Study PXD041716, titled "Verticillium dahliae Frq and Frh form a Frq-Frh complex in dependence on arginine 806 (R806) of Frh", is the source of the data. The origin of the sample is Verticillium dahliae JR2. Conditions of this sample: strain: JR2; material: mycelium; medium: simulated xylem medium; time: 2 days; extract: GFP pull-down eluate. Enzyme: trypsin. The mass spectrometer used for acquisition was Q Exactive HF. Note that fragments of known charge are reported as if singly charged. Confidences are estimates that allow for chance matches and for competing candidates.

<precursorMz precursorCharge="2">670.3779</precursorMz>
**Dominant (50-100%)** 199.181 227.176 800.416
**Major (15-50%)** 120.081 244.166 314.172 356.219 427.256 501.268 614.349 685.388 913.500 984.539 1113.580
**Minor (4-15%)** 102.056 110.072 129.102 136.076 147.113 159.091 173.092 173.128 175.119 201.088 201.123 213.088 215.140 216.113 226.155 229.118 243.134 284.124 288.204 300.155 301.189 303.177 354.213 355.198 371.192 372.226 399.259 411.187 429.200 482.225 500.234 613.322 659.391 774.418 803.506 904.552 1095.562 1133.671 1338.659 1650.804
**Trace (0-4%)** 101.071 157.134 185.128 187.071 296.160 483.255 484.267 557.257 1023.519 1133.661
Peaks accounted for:
y1 147.113
y2 244.166
y3 372.226
y4 501.268
y5 614.349
y6 685.388
y7 800.416
y8 913.500
y9 984.539
y10 1113.580
b2 227.176
b3 356.219
b4 427.256
y1-H2O 129.102
y2-H2O 226.155
y3-H2O 354.213
y3-NH3 355.198
y4-H2O 483.255
y10-H2O 1095.562
a2 199.181
a4 399.259
int(AI-CO) 157.134
int(EA-CO) 173.092
int(AI) 185.128
int(DA) 187.071
int(EA) 201.088
int(ID-CO) 201.123
int(LE-CO) 215.140
int(ID) 229.118
int(LE) 243.134
int(LEA-H2O) 296.160
int(AID) 300.155
int(LEA) 314.172
int(IEQ) 371.192
int(EAID) 429.200
Q immonium 101.071
E immonium 102.056
Interpretation: LLEAIDAIEQPK
Reliability: 99%
PTMs: none
Mass error: +1.3 ppm
Share of listed intensity explained: 79%
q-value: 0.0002
Cleavage: one end was not made by the enzyme